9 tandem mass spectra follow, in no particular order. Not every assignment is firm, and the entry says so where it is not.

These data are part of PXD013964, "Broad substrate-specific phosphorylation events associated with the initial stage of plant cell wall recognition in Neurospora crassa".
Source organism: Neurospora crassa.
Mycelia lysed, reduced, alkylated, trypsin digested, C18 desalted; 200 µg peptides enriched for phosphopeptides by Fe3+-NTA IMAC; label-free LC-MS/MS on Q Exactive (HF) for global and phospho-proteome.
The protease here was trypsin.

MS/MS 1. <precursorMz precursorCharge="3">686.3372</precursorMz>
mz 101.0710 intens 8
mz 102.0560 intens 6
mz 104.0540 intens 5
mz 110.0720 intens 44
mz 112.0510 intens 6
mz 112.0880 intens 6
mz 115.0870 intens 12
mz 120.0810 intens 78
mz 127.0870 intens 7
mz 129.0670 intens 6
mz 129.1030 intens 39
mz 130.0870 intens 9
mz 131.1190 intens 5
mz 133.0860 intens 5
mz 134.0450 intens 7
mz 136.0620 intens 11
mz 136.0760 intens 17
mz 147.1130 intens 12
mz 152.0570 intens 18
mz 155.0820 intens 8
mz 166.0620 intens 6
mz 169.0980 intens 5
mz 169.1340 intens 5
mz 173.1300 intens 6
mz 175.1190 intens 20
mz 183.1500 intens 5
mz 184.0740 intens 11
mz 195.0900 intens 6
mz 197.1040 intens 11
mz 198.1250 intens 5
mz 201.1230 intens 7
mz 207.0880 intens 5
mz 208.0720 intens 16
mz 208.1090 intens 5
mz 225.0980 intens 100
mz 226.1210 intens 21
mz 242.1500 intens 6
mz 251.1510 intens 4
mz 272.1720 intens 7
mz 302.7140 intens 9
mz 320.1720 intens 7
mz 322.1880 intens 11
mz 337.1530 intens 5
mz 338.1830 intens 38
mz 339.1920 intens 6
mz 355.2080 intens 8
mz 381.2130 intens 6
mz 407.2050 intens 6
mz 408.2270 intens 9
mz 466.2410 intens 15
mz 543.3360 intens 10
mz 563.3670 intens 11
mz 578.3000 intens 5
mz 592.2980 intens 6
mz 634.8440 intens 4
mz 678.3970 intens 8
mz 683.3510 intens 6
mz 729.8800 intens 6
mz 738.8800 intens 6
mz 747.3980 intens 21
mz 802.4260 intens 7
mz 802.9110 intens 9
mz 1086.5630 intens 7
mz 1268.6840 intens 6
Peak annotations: no assignments
Hits: unidentified

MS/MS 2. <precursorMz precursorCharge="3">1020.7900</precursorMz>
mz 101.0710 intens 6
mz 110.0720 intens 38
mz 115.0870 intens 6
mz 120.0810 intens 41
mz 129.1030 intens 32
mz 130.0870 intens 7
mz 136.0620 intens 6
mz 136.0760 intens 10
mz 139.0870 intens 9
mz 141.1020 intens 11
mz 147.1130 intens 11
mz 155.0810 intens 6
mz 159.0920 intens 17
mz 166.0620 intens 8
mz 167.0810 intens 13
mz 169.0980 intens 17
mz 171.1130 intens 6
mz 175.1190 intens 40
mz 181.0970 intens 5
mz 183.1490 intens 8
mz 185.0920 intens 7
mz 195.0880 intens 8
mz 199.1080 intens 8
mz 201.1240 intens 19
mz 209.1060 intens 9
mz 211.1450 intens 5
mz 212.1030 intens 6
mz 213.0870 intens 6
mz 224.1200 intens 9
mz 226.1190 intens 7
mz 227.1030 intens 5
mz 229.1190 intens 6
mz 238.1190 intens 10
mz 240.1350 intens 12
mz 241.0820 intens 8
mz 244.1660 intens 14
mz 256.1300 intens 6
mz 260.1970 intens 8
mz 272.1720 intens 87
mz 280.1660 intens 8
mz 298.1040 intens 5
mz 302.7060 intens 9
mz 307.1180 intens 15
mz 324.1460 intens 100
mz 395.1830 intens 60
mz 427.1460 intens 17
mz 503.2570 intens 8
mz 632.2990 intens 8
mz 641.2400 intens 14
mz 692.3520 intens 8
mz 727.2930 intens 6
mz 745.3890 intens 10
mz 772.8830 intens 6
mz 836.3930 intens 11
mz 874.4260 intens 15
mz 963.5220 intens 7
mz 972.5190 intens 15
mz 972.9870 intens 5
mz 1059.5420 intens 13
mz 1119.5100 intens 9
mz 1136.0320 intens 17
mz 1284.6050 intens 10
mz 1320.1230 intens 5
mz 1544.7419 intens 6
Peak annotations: immonium Q at 101.0710 | immonium H at 110.0720 | immonium W at 159.0920 | y1 at 175.1190 | int APS-H2O at 238.1190 | int APS at 256.1300 | b2 at 324.1460 | b3 at 395.1830 | y4 at 503.2570 | y5 at 632.2990 | b6 at 692.3520 | y6 at 745.3890 | y14²⁺ at 772.8830 | y7 at 874.4260 | y9 at 1059.5420 | y22-H3PO4²⁺ at 1136.0320 | y25-H3PO4²⁺ at 1284.6050 | y26-H3PO4²⁺ at 1320.1230 | y14 at 1544.7419
Hits:
1) WHAPSLPTEGTGS[Phospho]DGGEELGKELEQAER | 0.35
2) WHAPSLPT[Phospho]EGTGSDGGEELGKELEQAER | 0.30
3) WHAPSLPTEGT[Phospho]GSDGGEELGKELEQAER | 0.20
Positional isomers that this scan does not fully resolve.
Species: Neurospora crassa

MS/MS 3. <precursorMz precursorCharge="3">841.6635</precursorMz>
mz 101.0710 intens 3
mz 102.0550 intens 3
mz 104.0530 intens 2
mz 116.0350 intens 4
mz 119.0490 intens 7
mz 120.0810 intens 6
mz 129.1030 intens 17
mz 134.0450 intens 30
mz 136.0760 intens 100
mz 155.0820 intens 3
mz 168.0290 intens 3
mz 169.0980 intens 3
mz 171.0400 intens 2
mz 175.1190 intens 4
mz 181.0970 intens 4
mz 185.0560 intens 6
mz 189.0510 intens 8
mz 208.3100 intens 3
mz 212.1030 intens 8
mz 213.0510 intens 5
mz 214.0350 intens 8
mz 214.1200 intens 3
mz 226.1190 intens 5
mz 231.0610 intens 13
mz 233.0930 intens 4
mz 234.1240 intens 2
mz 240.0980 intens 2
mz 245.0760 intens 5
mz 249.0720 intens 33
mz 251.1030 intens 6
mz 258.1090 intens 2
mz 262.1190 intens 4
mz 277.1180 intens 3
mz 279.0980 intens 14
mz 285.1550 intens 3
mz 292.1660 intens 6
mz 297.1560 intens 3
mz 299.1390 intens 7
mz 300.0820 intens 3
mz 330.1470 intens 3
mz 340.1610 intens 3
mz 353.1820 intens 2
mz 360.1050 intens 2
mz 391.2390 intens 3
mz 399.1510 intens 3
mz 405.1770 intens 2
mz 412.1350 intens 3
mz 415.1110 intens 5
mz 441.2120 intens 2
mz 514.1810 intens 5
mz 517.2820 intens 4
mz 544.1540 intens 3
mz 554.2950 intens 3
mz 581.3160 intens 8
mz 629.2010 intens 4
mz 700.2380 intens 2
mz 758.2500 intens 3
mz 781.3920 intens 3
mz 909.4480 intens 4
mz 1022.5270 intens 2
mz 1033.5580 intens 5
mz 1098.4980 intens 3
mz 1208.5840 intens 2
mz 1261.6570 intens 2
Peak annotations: immonium Q at 101.0710 | immonium E at 102.0550 | y1-H2O at 116.0350 | immonium F at 120.0810 | y1 at 134.0450 | immonium Y at 136.0760 | int VN at 214.1200 | y2-H2O at 231.0610 | int NF-CO at 234.1240 | int EQ-H2O at 240.0980 | int DE at 245.0760 | y2 at 249.0720 | int YD-CO at 251.1030 | int EQ at 258.1090 | int NF at 262.1190 | int FE at 277.1180 | int YD at 279.0980 | b2 at 292.1660 | int DDE at 360.1050 | b3 at 391.2390 | int FEQ at 405.1770 | y3 at 412.1350 | b6 at 781.3920 | b7 at 909.4480 | b8 at 1022.5270 | b10 at 1208.5840
Hits:
1) YKVNFEQLADVS[Phospho]DDDEYYDD | 0.80
2) YKVNFEQLADVSDDDEY[Phospho]YDD | 0.05
Positional isomers that this scan does not fully resolve.
Species: Neurospora crassa

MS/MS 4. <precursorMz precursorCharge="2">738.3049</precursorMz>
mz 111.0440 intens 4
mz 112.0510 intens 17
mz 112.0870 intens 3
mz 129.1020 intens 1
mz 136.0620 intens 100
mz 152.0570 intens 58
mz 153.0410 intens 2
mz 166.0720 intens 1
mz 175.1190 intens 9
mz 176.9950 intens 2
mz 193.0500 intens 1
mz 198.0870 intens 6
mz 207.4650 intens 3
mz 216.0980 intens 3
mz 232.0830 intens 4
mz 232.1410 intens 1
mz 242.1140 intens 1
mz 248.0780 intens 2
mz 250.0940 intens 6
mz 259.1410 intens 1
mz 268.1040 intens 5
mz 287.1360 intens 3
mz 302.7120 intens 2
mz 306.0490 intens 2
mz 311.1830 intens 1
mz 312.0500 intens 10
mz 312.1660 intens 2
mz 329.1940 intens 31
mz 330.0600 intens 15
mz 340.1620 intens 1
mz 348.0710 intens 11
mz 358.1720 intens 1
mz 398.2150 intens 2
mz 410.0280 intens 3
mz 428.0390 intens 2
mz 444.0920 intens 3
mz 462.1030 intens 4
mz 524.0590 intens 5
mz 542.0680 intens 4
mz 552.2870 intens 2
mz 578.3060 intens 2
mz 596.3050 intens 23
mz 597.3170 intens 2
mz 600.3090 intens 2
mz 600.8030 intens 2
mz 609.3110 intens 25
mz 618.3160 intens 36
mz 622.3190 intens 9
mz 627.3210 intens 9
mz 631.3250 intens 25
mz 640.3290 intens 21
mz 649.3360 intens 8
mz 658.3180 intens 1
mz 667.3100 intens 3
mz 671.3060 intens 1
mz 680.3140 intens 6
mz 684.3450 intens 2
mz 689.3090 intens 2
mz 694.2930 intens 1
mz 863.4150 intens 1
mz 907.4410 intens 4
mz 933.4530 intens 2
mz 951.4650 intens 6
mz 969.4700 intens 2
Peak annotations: immonium R-NH3 at 112.0870 | y1 at 175.1190 | b3-H2O at 198.0870 | b3 at 216.0980 | y2 at 232.1410 | a4 at 259.1410 | b4 at 287.1360 | y3-H2O at 311.1830 | y3-NH3 at 312.1660 | y3 at 329.1940 | b5-H2O at 340.1620 | b5 at 358.1720 | y4-H3PO4 at 398.2150 | b8-H3PO4 at 684.3450 | y6 at 694.2930
Hits:
1) GSAAAT[Phospho]SRPTS[Phospho]PGR | 0.45
2) GSAAATS[Phospho]RPTS[Phospho]PGR | 0.45
Positional isomers that this scan does not fully resolve.
Species: Neurospora crassa

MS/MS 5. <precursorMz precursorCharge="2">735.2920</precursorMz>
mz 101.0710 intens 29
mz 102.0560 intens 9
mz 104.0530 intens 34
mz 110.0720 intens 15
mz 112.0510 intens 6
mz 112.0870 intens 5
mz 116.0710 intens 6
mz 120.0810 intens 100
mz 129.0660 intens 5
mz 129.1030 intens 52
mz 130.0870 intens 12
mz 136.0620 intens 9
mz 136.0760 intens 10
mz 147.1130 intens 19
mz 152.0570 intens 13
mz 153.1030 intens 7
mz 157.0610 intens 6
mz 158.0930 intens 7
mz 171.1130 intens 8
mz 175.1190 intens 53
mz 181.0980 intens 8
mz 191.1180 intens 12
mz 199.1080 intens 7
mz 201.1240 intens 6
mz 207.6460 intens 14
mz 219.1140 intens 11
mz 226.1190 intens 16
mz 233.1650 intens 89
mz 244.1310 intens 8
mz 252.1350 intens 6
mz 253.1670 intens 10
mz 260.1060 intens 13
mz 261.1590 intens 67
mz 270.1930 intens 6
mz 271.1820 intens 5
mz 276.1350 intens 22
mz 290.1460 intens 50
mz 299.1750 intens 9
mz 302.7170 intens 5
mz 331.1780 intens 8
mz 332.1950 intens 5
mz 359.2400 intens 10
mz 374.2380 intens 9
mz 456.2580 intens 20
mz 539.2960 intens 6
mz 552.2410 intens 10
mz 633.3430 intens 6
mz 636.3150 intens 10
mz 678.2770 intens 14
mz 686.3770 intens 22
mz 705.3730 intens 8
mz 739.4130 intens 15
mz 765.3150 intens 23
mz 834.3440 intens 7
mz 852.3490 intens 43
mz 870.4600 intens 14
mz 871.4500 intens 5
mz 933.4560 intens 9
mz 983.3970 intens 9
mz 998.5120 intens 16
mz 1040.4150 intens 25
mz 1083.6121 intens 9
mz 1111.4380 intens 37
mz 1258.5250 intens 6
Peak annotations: int AG-CO at 101.0710 | immonium M at 104.0530 | immonium R-NH3 at 112.0870 | immonium F at 120.0810 | int AG at 129.0660 | y1-NH3 at 158.0930 | y1 at 175.1190 | int FA-CO at 191.1180 | int FA at 219.1140 | a2 at 233.1650 | int AGM at 260.1060 | b2 at 261.1590 | int FAG at 276.1350 | y2 at 290.1460 | b3 at 332.1950 | y4 at 552.2410 | y7-H3PO4 at 765.3150 | y8-H3PO4 at 852.3490 | y9-H3PO4 at 983.3970 | y10-H3PO4 at 1040.4150 | y11-H3PO4 at 1111.4380 | y12-H3PO4 at 1258.5250
Hits:
1) IFAGMSSGS[Phospho]FDDR | 0.75
2) IFAGMSS[Phospho]GSFDDR | 0.25
Positional isomers that this scan does not fully resolve.
Species: Neurospora crassa

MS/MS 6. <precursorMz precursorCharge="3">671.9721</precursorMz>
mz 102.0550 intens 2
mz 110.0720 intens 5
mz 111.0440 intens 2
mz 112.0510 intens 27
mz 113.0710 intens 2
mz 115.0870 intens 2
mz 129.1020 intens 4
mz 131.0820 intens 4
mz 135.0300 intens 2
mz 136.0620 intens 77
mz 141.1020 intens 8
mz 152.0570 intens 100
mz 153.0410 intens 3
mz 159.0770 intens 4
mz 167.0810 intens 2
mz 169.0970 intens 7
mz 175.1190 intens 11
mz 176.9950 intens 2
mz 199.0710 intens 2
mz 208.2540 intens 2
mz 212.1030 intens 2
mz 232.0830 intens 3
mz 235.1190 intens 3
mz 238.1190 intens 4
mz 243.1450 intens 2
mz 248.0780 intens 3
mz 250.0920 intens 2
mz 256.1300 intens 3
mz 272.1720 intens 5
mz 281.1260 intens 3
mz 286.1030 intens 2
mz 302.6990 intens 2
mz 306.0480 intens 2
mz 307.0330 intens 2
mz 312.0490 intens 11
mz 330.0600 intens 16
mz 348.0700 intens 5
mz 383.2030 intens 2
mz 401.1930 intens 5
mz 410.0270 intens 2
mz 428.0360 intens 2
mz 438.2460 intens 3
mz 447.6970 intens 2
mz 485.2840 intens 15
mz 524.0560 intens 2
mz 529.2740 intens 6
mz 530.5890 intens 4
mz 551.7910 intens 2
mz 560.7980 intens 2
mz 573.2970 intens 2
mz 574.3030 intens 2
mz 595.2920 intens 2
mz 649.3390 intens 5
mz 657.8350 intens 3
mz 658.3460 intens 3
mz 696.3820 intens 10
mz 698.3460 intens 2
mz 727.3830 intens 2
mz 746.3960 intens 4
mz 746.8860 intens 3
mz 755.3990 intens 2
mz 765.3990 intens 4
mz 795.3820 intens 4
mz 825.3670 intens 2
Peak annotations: immonium H at 110.0720 | a2 at 131.0820 | b2 at 159.0770 | y1 at 175.1190 | b3-H2O at 238.1190 | y5²⁺ at 243.1450 | b3 at 256.1300 | y8-H3PO4²⁺ at 383.2030 | y5 at 485.2840 | y11²⁺ at 595.2920 | y7 at 696.3820 | y8-H3PO4 at 765.3990 | y15-H3PO4²⁺ at 795.3820
Hits:
1) ASPAPPHS[Phospho]PTKS[Phospho]PNPAAAR | 0.80
2) AS[Phospho]PAPPHSPTKS[Phospho]PNPAAAR | 0.05
Positional isomers that this scan does not fully resolve.
Species: Neurospora crassa

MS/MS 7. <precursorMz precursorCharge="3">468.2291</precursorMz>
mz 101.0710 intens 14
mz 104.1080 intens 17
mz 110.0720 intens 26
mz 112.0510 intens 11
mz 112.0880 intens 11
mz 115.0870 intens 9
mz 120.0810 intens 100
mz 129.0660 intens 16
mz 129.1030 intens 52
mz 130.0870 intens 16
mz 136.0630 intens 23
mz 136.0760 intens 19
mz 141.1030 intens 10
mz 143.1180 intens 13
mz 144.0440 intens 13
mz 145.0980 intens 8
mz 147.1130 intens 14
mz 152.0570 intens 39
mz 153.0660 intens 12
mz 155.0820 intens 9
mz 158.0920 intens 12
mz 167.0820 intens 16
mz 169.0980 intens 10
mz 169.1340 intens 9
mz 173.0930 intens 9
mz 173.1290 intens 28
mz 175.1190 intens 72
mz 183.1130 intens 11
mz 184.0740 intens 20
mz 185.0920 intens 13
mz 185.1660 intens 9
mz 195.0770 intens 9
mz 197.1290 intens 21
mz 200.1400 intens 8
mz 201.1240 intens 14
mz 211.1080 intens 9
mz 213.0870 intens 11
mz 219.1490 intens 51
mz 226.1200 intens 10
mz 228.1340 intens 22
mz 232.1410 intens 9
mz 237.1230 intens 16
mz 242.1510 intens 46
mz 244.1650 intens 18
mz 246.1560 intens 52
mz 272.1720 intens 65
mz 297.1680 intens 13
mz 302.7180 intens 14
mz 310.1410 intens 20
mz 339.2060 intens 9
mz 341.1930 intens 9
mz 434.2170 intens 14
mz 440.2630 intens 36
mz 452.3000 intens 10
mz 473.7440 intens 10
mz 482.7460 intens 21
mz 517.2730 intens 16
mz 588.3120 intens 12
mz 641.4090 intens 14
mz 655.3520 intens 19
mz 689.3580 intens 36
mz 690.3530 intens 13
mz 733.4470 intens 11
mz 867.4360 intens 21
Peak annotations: a2 at 101.0710 | immonium R-NH3 at 112.0880 | b2 at 129.0660 | y1-NH3 at 158.0920 | y1 at 175.1190 | b3 at 242.1510 | y2 at 272.1720 | int PPD at 310.1410 | y3-H3PO4 at 341.1930 | y8-H3PO4²⁺ at 434.2170 | y4-H3PO4 at 440.2630 | y9-H3PO4²⁺ at 482.7460 | y6-H3PO4 at 655.3520 | y8-H3PO4 at 867.4360
Hits:
1) AGIVPPDSQVS[Phospho]PR | 0.99
PTMs: phosphorylation on S11 | Cleavages seen: 4 of 12 | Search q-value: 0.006 | Species: Neurospora crassa

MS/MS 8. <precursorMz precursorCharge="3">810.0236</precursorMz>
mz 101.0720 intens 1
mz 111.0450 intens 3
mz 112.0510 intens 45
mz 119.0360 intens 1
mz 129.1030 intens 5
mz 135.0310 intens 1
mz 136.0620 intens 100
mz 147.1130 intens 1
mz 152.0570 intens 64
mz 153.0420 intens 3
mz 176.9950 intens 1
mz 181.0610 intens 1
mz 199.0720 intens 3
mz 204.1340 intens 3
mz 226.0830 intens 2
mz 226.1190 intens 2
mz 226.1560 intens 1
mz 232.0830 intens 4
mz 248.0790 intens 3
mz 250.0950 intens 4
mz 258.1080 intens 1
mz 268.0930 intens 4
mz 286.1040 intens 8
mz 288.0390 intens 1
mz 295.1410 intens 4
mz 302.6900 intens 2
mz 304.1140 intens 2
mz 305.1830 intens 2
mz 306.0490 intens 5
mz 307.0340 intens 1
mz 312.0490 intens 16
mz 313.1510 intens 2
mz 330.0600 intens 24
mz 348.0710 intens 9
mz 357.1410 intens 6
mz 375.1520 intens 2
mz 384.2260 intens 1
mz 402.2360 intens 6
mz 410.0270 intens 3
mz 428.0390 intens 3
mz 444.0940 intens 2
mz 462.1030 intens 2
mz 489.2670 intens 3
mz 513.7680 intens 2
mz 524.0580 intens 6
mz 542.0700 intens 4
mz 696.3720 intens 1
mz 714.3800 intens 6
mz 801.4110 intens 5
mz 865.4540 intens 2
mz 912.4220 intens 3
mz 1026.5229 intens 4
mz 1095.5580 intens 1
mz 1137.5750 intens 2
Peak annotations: immonium Q at 101.0720 | y1-H2O at 129.1030 | y1 at 147.1130 | b2-H2O at 199.0720 | y2 at 204.1340 | b3-H2O at 286.1040 | b3 at 304.1140 | y3 at 305.1830 | b4-H2O at 357.1410 | b4 at 375.1520 | y4-H2O at 384.2260 | y4 at 402.2360 | y5 at 489.2670 | y10²⁺ at 513.7680 | y7-H2O at 696.3720 | y7 at 714.3800 | y8 at 801.4110 | b9-H3PO4 at 912.4220 | y10 at 1026.5229 | b11-H3PO4 at 1137.5750
Hits:
1) [Acetyl]-SSSAQSPRS[Phospho]PKS[Phospho]PQSPQSPTGK | 0.50
2) [Acetyl]-SSSAQS[Phospho]PRSPKS[Phospho]PQSPQSPTGK | 0.45
Positional isomers that this scan does not fully resolve.
Species: Neurospora crassa

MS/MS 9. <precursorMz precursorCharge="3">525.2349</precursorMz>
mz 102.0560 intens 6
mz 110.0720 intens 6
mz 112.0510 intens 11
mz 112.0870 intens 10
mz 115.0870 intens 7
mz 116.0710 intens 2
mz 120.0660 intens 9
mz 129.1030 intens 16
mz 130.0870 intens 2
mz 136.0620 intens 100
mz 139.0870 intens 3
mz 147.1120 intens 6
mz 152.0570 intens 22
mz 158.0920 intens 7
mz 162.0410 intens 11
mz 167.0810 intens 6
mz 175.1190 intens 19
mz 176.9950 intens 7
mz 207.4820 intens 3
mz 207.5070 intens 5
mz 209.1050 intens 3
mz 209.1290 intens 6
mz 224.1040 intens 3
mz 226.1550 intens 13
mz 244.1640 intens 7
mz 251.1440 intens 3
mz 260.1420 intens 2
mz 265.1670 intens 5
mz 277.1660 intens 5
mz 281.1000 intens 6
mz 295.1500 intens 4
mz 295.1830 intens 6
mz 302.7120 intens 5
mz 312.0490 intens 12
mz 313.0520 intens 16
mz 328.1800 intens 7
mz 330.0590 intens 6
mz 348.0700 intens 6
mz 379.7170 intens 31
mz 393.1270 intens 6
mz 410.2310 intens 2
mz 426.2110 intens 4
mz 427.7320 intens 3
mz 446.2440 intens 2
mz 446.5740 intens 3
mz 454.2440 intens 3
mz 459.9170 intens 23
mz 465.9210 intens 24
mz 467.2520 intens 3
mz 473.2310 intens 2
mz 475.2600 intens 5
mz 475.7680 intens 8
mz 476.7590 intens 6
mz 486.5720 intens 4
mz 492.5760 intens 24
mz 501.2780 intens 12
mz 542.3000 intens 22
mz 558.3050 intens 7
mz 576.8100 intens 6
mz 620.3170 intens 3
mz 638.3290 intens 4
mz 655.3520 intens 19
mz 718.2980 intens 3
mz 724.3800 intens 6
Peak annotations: immonium E at 102.0560 | immonium R-NH3 at 112.0870 | y1-NH3 at 158.0920 | y1 at 175.1190 | y5²⁺ at 251.1440 | y7²⁺ at 379.7170 | b3-H3PO4 at 393.1270 | prec-H3PO4³⁺ at 492.5760 | y5 at 501.2780 | y10²⁺ at 542.3000 | y11-H3PO4²⁺ at 576.8100 | b6-H3PO4 at 718.2980
Hits:
1) S[Phospho]RS[Phospho]PVETRPTAGR | 0.90
PTMs: phosphorylation on S1 and phosphorylation on S3 | Cleavages seen: 4 of 12 | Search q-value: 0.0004 | Species: Neurospora crassa